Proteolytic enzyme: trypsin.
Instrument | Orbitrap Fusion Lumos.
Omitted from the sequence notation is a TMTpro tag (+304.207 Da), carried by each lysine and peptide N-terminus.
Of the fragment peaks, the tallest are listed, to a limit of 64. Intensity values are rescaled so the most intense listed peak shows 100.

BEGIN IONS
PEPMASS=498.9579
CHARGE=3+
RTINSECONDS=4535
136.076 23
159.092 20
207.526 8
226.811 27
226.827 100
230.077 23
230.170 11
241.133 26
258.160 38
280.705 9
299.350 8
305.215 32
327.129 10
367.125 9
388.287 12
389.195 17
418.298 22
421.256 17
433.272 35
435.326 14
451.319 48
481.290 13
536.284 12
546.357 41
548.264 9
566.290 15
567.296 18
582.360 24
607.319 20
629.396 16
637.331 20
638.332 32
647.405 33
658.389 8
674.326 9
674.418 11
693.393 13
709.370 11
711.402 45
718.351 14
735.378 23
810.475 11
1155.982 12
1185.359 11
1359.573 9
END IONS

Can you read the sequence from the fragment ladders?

The precursor, m/z 498.9579 with charge state 3+, has neutral mass 1493.852 Da.

y ions, from the C-terminus, starting at water plus a proton (19.018):
y? 421.256: +402.238 = an unread stretch
y? 536.284: +115.028 = D
y? 607.319: +71.035 = A
y? 735.378: +128.059 = Q
Remaining mass between the last y ion and MH+: 759.48 = an unread stretch

Here is the b series, read from the N-terminus and starting from a proton (1.007):
b1 418.298: +417.291 = L/I with the terminal +304.21
b2 546.357: +128.059 = Q
b3 647.405: +101.048 = T

From b 647.405, y 735.378 and the neutral mass: 113.08 = L/I

Result: LQTLQAD[402.238 Da], incomplete where a mass is shown. Leu and Ile weigh the same, so both are written L.

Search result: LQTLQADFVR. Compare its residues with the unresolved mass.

402.238 Da is FVR, whose residues add up to 402.238.
Calculated mass 1493.853 Da; observed 1493.852 Da.

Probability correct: 0.99
Fragment annotation: 305.215 is cleaved tag | 418.298 is b1+ | 421.256 is y3+ | 536.284 is y4+ | 546.357 is b2+ | 607.319 is y5+ | 629.396 is b3-H2O+ | 647.405 is b3+ | 718.351 is y6-NH3+ | 735.378 is y6+